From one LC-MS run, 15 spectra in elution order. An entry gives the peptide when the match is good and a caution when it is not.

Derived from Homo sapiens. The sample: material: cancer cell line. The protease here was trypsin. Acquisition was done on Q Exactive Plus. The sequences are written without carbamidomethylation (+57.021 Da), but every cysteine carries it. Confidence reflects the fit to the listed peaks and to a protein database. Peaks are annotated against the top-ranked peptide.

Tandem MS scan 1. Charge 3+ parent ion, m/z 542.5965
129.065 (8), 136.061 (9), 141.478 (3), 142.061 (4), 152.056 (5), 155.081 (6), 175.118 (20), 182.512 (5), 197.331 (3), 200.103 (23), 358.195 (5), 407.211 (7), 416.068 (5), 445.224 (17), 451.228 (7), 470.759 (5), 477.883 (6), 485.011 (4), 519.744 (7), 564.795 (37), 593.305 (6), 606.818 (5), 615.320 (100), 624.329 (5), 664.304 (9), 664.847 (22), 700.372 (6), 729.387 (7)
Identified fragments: {"129.07": "b2", "175.12": "y1", "200.10": "b3", "470.76": "y8-H3PO4++", "519.74": "y8++", "564.80": "y10-H3PO4++", "615.32": "y11-H3PO4++", "664.30": "y11++", "664.85": "y12-H3PO4++", "700.37": "y13-H3PO4++"}
Leading candidate: AGAVTSTPNRNS[Phospho]SKR
Confidence in the match: tentative
Alternative assignments: AGAVTSTPNRNSS[Phospho]KR (tentative)

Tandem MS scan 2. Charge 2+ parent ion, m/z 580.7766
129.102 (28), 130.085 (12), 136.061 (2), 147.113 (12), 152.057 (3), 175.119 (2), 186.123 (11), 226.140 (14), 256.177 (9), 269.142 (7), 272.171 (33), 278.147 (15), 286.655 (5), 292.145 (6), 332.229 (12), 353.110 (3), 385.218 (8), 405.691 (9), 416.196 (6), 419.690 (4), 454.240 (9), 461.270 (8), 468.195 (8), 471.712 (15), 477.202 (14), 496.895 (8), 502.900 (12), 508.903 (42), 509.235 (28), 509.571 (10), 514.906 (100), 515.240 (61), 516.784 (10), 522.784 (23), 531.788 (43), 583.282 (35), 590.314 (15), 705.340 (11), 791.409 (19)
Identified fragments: no assignments
Leading candidate: no confident match

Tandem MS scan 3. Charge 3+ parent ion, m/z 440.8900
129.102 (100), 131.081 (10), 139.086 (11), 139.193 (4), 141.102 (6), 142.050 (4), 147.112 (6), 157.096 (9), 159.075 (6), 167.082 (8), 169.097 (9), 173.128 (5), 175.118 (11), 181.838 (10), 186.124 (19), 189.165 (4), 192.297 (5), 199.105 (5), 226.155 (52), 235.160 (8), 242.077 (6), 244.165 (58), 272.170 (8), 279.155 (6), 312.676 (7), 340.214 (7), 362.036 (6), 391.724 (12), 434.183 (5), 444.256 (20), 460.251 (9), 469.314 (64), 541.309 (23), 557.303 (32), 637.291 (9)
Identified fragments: {"129.10": "y1-H2O", "147.11": "y1", "169.10": "b2-NH3", "186.12": "b2", "226.16": "y2-H2O", "235.16": "y4++", "244.17": "y2", "469.31": "y4"}
Leading candidate: GKPSS[Phospho]DTVPKPK
Confidence in the match: speculative
Alternative assignments: GKPS[Phospho]SDTVPKPK (speculative); GKPSSDT[Phospho]VPKPK (speculative)

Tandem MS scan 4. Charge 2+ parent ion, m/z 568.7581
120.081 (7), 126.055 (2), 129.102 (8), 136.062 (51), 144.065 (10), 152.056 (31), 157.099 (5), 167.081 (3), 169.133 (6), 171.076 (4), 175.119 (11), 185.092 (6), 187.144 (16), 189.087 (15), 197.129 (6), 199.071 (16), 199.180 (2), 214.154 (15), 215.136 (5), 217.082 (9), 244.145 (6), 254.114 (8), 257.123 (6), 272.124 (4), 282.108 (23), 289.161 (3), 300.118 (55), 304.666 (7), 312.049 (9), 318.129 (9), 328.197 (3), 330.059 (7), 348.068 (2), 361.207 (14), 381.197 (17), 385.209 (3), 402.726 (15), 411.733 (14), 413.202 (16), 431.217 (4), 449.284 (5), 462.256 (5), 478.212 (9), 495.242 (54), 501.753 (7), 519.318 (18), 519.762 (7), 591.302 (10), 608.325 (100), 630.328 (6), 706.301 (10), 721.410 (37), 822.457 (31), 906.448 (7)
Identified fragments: {"175.12": "y1", "189.09": "a2", "199.07": "b2-H2O", "217.08": "b2", "300.12": "b3-H2O", "304.67": "y5-H3PO4++", "318.13": "b3", "361.21": "y6-H3PO4++", "381.20": "y3-H3PO4", "411.73": "y7-H3PO4++", "413.20": "b4-H2O", "431.22": "b4", "462.26": "y8-H3PO4++", "495.24": "y4-H3PO4", "608.33": "y5-H3PO4", "706.30": "y5", "721.41": "y6-H3PO4", "822.46": "y7-H3PO4"}
Leading candidate: DTTIINHS[Phospho]R
Confidence in the match: firm

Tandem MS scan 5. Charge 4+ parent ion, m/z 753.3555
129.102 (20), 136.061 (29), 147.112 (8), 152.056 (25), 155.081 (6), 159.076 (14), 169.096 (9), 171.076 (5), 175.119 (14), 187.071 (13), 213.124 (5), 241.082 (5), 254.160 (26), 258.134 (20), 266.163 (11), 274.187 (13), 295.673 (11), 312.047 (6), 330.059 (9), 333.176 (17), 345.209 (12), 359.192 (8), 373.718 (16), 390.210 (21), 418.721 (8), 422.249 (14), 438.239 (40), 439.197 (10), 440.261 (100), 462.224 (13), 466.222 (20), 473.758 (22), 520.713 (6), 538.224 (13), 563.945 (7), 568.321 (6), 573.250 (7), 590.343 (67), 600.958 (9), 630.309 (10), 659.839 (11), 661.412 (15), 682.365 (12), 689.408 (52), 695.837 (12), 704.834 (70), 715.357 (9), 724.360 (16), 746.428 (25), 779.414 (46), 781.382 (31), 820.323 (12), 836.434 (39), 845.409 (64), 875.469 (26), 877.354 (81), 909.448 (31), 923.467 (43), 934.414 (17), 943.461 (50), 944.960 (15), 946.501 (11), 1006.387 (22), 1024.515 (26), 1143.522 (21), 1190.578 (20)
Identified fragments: no assignments
Leading candidate: none found

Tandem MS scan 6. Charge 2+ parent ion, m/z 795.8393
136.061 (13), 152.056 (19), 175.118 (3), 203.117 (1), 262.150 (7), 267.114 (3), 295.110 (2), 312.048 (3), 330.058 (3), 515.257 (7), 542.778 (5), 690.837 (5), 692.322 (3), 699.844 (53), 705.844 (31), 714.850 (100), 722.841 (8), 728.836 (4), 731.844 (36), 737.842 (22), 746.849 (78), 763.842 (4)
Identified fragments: no assignments
Leading candidate: none found

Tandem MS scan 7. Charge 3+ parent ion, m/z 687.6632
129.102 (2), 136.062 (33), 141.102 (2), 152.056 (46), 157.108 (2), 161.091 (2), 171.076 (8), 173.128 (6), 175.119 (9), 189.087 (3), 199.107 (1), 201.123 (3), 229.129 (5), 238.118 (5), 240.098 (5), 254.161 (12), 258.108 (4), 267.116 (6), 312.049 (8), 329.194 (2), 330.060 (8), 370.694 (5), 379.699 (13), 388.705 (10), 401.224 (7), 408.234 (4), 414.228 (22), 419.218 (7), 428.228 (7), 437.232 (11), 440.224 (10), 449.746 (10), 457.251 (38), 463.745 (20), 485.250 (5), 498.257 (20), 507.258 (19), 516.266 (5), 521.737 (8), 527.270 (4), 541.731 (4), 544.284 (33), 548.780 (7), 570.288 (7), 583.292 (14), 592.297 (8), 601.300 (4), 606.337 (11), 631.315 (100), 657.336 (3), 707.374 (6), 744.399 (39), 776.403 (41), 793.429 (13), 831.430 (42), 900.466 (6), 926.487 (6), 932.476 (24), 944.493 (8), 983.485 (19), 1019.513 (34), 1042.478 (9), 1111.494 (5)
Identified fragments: {"157.11": "y1-H2O", "161.09": "internal ST-CO", "171.08": "internal ST-H2O", "173.13": "internal SL-CO", "175.12": "y1", "189.09": "internal ST", "199.11": "internal PT", "201.12": "internal SL", "229.13": "y4++", "254.16": "b2", "388.71": "b8-H3PO4++", "408.23": "b4", "437.23": "b9-H3PO4++", "440.22": "y4-NH3", "457.25": "y4", "516.27": "b11-H3PO4++", "521.74": "b10++", "544.28": "y5", "606.34": "b6", "631.32": "y6", "707.37": "b7", "744.40": "y7", "776.40": "b8-H3PO4", "831.43": "y8", "932.48": "y9", "944.49": "b10-H3PO4", "1019.51": "y10", "1042.48": "b10", "1111.49": "b11-H2O"}
Leading candidate: RPPGPTTS[Phospho]PASTSLSSPGQR
Confidence in the match: good

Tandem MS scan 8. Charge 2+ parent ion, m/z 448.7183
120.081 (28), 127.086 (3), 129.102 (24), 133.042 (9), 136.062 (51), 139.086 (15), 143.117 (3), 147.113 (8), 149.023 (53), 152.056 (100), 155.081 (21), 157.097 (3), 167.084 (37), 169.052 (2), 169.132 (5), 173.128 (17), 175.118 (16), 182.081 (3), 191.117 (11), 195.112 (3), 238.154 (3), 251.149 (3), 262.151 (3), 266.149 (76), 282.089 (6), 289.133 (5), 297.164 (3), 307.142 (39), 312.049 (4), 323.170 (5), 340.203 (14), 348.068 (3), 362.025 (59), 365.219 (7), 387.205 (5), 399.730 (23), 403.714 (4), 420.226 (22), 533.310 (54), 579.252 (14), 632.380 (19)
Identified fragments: {"129.10": "y1-H2O", "133.04": "immonium C(cam)", "147.11": "y1", "167.08": "b2-H3PO4", "266.15": "b3-H3PO4", "289.13": "y2-H2O", "307.14": "y2", "365.22": "y6++", "387.21": "internal LLC", "399.73": "parent-H3PO4++", "420.23": "y3", "533.31": "y4", "632.38": "y5"}
Leading candidate: S[Phospho]PVLLCK
Confidence in the match: firm

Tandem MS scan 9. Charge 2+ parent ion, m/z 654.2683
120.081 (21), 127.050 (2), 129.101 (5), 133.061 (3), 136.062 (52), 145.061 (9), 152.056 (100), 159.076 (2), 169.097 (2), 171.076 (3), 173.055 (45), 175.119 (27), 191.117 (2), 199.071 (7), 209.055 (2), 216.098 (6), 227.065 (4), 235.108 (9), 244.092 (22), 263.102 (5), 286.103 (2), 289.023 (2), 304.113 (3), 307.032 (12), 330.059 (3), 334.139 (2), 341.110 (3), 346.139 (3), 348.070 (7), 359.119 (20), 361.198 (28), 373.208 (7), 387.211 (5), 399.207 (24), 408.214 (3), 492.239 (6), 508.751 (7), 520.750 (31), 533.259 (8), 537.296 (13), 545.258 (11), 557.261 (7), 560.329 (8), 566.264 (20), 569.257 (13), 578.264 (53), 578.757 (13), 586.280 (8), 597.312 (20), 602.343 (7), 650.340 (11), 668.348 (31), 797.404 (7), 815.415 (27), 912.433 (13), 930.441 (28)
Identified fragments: no assignments
Leading candidate: none found

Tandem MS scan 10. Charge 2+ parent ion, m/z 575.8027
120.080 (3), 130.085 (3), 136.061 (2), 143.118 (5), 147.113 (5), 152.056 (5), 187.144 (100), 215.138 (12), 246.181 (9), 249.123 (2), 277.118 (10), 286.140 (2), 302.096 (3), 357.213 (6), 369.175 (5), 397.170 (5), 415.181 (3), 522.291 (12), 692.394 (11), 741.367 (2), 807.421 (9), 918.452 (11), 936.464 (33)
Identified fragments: {"130.09": "y1-NH3", "147.11": "y1", "187.14": "a2", "215.14": "b2", "246.18": "y2", "692.39": "y6", "807.42": "y7", "918.45": "y8-H2O", "936.46": "y8"}
Leading candidate: TIEDTLMTVK
Confidence in the match: fair

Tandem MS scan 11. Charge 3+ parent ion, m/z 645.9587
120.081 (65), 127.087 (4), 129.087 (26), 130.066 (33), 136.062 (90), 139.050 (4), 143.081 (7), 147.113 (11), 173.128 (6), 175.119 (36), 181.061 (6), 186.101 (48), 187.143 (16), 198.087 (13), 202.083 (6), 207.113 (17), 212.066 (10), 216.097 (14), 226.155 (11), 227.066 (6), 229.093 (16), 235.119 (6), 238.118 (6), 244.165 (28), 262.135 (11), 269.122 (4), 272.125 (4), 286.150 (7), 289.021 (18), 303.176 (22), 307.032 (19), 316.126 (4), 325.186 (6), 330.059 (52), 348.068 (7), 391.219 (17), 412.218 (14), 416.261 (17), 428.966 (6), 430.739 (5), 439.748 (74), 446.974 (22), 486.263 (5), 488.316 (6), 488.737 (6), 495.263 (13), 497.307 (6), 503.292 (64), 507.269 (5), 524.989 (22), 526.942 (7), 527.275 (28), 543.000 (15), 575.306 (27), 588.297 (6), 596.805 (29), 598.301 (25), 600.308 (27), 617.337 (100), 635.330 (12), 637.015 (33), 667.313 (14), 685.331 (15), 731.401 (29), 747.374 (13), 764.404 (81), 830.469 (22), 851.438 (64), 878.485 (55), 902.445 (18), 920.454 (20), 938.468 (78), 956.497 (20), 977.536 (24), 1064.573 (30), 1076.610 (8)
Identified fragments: {"120.08": "immonium F", "175.12": "y1", "286.15": "y2-NH3", "303.18": "y2", "325.19": "b3-H3PO4", "412.22": "b4-H3PO4", "416.26": "y3", "486.26": "y4-NH3", "503.29": "y4", "598.30": "b5-H3PO4", "600.31": "y5-NH3", "617.34": "y5", "685.33": "b6-H3PO4", "747.37": "y6-NH3", "764.40": "y6", "851.44": "y7", "920.45": "y8-H2O", "938.47": "y8"}
Leading candidate: LT[Phospho]QSWSSQSSFNSLQR
Confidence in the match: tentative
Alternative assignments: LTQS[Phospho]WSSQSSFNSLQR (speculative); LTQSWS[Phospho]SQSSFNSLQR (speculative); LTQSWSS[Phospho]QSSFNSLQR (speculative)
Probable co-eluting peptide: NNSFVNEIISR, 2+, precursor 646.83. Ions: b2 229.09, b3 316.13, y4 488.32, y6 731.40, y7 830.47, y8 977.54, y9 1064.57

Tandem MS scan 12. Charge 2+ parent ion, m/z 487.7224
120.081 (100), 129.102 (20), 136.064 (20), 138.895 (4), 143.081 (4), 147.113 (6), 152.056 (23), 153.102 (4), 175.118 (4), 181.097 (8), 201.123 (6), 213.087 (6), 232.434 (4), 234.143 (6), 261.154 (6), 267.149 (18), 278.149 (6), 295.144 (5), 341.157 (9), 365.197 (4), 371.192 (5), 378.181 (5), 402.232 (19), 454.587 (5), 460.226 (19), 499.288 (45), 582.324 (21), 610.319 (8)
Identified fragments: {"120.08": "immonium F", "129.10": "y1-H2O", "147.11": "y1", "234.14": "y2", "267.15": "a2", "295.14": "b2", "365.20": "y7-H3PO4++", "378.18": "b3-H3PO4", "402.23": "y4", "499.29": "y5", "582.32": "y6-H3PO4"}
Leading candidate: FFT[Phospho]PPASK
Confidence in the match: firm

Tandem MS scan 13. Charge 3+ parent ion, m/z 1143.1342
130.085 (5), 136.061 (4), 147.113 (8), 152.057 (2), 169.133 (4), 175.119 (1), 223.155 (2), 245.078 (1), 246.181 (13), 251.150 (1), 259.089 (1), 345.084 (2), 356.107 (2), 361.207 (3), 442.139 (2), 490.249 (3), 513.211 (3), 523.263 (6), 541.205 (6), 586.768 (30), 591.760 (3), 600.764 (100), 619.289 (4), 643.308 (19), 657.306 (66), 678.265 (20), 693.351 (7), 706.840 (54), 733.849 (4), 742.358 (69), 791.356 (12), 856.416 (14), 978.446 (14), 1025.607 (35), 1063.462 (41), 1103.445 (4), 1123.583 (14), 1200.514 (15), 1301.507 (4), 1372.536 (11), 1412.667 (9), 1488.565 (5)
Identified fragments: no assignments
Leading candidate: none found

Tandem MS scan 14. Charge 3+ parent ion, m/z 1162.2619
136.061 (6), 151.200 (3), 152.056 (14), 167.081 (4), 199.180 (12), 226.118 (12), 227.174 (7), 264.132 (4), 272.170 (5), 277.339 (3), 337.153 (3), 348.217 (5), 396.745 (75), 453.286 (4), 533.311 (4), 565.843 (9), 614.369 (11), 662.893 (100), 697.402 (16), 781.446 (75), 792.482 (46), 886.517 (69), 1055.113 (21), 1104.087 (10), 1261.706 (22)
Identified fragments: {"199.18": "a2", "226.12": "internal PQ", "227.17": "b2", "272.17": "y2", "348.22": "y6++", "396.75": "y7++", "453.29": "y8++", "565.84": "y10++", "614.37": "y11++", "662.89": "y12++", "697.40": "y13-H3PO4++", "781.45": "y15-H3PO4++", "792.48": "y7", "886.52": "y17-H3PO4++"}
Leading candidate: ILEGPQQSLSGS[Phospho]PLQPIPAS[Phospho]PPPQIPPGLRPR
Confidence in the match: tentative
Alternative assignments: ILEGPQQS[Phospho]LSGSPLQPIPAS[Phospho]PPPQIPPGLRPR (speculative); ILEGPQQSLS[Phospho]GSPLQPIPAS[Phospho]PPPQIPPGLRPR (speculative)

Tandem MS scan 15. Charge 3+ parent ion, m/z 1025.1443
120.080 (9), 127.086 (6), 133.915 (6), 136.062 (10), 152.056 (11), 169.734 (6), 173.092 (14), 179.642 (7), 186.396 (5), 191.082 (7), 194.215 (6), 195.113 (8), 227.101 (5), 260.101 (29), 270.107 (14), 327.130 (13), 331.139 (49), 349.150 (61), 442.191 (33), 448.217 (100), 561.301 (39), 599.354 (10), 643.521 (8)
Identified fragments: no assignments
Leading candidate: no peptide assigned